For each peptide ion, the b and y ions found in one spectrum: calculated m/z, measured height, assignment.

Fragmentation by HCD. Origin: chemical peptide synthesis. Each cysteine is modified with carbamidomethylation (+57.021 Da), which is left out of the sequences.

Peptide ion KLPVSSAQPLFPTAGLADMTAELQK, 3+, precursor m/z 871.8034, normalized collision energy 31
    147.113/13 [y1]
    242.186/13 [b2]
    275.171/16 [y2]
    339.239/2 [b3]
    342.208/3 [b7^2]
    345.195/1 [y6^2]
    388.255/24 [y3]
    406.237/19 [b8^2]
    438.307/9 [b4]
    454.764/35 [b9^2]
    511.306/19 [b10^2]
    517.298/24 [y4]
    525.340/3 [b5]
    584.840/14 [b11^2]
    588.335/23 [y5]
    612.372/5 [b6]
    633.366/3 [b12^2]
    683.890/3 [b13^2]
    689.383/28 [y6]
    719.409/3 [b14^2]
    723.369/70 [y14^2]
    747.919/9 [b15^2]
    796.903/19 [y15^2]
    804.461/2 [b16^2]
    811.467/100 [b8]
    820.423/28 [y7]
    901.971/4 [y17^2]
    908.520/4 [b9]
    935.450/50 [y8]
    1006.487/73 [y9]
    1021.604/59 [b10]
    1119.571/14 [y10]
    1168.672/86 [b11]
    1176.593/57 [y11]
    1247.630/23 [y12]
    1348.678/14 [y13]
    1366.773/2 [b13]
    1437.810/2 [b14]
    1445.730/60 [y14]
    1494.832/4 [b15]
    1592.799/7 [y15]

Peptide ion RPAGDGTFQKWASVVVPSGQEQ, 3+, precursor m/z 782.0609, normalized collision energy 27
    147.076/66 [y1]
    276.119/14 [y2]
    325.198/3 [b3]
    497.247/14 [b5]
    645.284/100 [y6]
    658.331/19 [b12^2]
    701.847/4 [b13^2]
    707.870/9 [y13^2]
    744.352/27 [y7]
    751.381/29 [b14^2]
    771.899/5 [y14^2]
    800.915/40 [b15^2]
    802.384/8 [b8]
    850.449/74 [b16^2]
    930.443/19 [b9]
    1035.032/15 [b20^2]
    1058.538/7 [b10]
    1099.553/22 [b21^2]
    1100.558/6 [y11]
    1244.617/6 [b11]
    1699.891/6 [b16]

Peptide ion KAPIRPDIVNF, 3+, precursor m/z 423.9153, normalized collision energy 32
    166.086/66 [y1]
    200.139/13 [b2]
    280.129/6 [y2]
    283.692/1 [b5^2]
    297.192/1 [b3]
    389.732/100 [b7^2]
    446.274/44 [b8^2]
    495.808/7 [b9^2]
    552.830/2 [b10^2]
    566.377/2 [b5]
    778.457/14 [b7]
    891.541/13 [b8]
    990.609/4 [b9]

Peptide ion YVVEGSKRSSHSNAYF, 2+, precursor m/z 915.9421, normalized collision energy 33
    166.086/2 [y1]
    263.139/100 [b2]
    329.150/16 [y2]
    362.207/18 [b3]
    491.250/6 [b4]
    548.271/2 [b5]
    601.262/2 [y5]
    615.815/15 [b11^2]
    635.304/2 [b6]
    642.310/2 [y11^2]
    659.331/9 [b12^2]
    670.821/11 [y12^2]
    716.352/40 [b13^2]
    735.342/7 [y13^2]
    751.871/71 [b14^2]
    784.876/26 [y14^2]
    833.403/37 [b15^2]
    834.410/10 [y15^2]
    912.385/3 [y8]
    919.500/6 [b8]
    1006.532/3 [b9]
    1068.486/7 [y9]
    1093.564/7 [b10]
    1196.581/4 [y10]
    1230.623/13 [b11]
    1283.613/5 [y11]
    1317.655/3 [b12]
    1340.634/24 [y12]
    1431.698/2 [b13]
    1469.677/19 [y13]
    1502.735/3 [b14]
    1568.745/18 [y14]

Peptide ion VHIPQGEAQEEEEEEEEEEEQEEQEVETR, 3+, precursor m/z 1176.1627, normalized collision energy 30
    175.119/22 [y1]
    237.135/36 [b2]
    276.167/61 [y2]
    350.219/52 [b3]
    405.209/100 [y3]
    480.749/4 [b9^2]
    504.278/48 [y4]
    545.270/4 [b10^2]
    575.330/14 [b5]
    633.320/42 [y5]
    674.312/8 [b12^2]
    738.834/5 [b13^2]
    761.379/58 [y6]
    761.394/58 [b7]
    803.355/10 [b14^2]
    832.431/15 [b8]
    867.876/8 [b15^2]
    890.421/54 [y7]
    960.490/26 [b9]
    1019.464/52 [y8]
    1089.532/19 [b10]
    1147.523/43 [y9]
    1218.575/22 [b11]
    1276.565/39 [y10]
    1347.618/23 [b12]
    1405.608/32 [y11]
    1476.660/17 [b13]
    1534.650/16 [y12]
    1605.703/10 [b14]
    1663.693/11 [y13]
    1734.745/8 [b15]
    1792.736/5 [y14]

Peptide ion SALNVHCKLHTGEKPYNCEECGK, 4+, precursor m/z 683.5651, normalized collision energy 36
    147.113/22 [y1]
    159.076/52 [b2]
    204.134/46 [y2]
    272.160/30 [b3]
    364.165/69 [y3]
    386.203/27 [b4]
    485.272/10 [b5]
    493.208/28 [y4]
    578.724/25 [y9^2]
    580.803/15 [b10^2]
    622.250/25 [y5]
    642.771/9 [y10^2]
    703.977/15 [y17^3]
    749.663/30 [y18^3]
    782.281/36 [y6]
    786.327/14 [y13^2]
    854.856/11 [y14^2]
    858.395/10 [y21^3]
    896.324/37 [y7]
    911.398/18 [y15^2]
    1055.461/17 [y17^2]
    1059.387/18 [y8]
    1123.991/13 [y18^2]
    1156.440/100 [y9]
    1470.599/10 [y12]

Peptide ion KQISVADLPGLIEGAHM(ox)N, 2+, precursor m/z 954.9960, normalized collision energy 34
    257.161/32 [b2]
    280.096/25 [y2]
    370.245/64 [b3]
    417.155/77 [y3]
    457.277/20 [b4]
    488.192/10 [y4]
    545.214/38 [y5]
    556.345/35 [b5]
    627.382/22 [b6]
    674.256/28 [y6]
    742.409/50 [b7]
    787.340/18 [y7]
    815.452/15 [b16^2]
    855.493/50 [b8]
    900.424/6 [y8]
    957.446/12 [y9]
    1009.568/4 [b10]
    1054.499/100 [y10]
    1122.652/11 [b11]
    1167.583/21 [y11]
    1235.736/5 [b12]
    1282.610/13 [y12]
    1353.647/21 [y13]
    1452.715/4 [y14]
    1539.747/4 [y15]